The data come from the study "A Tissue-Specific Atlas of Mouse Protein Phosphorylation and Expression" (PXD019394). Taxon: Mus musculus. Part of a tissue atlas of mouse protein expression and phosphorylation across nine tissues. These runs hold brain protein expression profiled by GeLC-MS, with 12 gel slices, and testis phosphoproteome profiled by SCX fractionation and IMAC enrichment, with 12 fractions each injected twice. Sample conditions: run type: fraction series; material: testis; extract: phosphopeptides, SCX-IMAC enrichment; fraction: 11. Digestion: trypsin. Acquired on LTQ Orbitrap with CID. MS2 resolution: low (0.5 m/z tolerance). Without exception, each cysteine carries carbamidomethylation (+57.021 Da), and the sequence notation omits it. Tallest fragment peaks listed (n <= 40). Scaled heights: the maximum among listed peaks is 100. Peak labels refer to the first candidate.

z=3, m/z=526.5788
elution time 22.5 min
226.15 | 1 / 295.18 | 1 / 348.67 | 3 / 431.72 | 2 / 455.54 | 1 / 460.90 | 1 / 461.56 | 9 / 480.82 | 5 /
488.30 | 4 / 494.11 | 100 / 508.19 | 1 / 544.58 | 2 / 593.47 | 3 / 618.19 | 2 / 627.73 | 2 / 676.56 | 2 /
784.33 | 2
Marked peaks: 226.15 = b2, 295.18 = b3-98, 348.67 = y6(2+), 480.82 = y8(2+), 494.11 = precursor-98(3+), 593.47 = y10(2+), 627.73 = y11-98(2+), 676.56 = y12-98(2+), 784.33 = b7-98
First choice: KPS[Phospho]PQPS[Phospho]PPRQAK, probability 99%
PTMs: phosphorylation on S3 and phosphorylation on S7
Elemental formula: C62H106N20O24P2
Calculated monoisotopic mass: 1576.7164 Da
Precursor mass error: -1.2 ppm
Matched intensity: 85%
Cleavages seen: 4 of 12
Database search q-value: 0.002
Taxon: Mus musculus
Precursor neutral mass: 1576.715 Da
Order not shown by the fragments: K1-P2, P4-Q5, P6-S7, P8-K13